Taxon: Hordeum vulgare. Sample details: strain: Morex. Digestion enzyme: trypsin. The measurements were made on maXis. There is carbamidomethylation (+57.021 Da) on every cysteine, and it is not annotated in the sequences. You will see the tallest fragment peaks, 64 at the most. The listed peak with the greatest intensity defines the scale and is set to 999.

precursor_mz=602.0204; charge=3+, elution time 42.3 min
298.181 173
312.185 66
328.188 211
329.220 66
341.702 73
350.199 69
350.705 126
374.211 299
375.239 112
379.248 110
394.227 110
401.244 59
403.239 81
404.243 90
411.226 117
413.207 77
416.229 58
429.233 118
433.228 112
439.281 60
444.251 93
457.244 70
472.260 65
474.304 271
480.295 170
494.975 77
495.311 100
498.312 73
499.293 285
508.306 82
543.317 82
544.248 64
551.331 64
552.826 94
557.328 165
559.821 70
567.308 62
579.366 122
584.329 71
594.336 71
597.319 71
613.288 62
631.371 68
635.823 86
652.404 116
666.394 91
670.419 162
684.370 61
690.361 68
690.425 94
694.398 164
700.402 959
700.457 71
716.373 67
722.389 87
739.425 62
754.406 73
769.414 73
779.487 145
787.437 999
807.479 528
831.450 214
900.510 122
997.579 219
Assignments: 375.239: y3+ +ISR; 474.304: y4+ +V; 700.402: y6+ +PE; 350.705: y6++; 787.437: y7+ +S; 900.510: y8+ +L; 997.579: y9+ +P; 499.293: y9++; 328.188: b3+ +LDV; 429.233: b4+ +T; 557.328: b5+ +K; 670.419: b6+ +L; 807.479: b7+ +H; 404.243: b7++; 552.826: b10++ +PLS; 341.702: y6-H2O++; 769.414: y7-H2O+; 411.226: b4-H2O+; 652.404: b6-H2O+; 444.251: b8-NH3++; 401.244: a4+; 329.220: internal VTK; 379.248: internal KLH; 413.207: internal SPEV; 480.295: internal TKLH
Match: LDVTKLHPLSPEVISR [0.99]
Formula: C81H138N22O24; Precursor mass error: +7.7 ppm; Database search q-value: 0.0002; Observed mass: 1803.039 Da; Order not shown by the fragments: L1-V3, P11-E12, I14-R16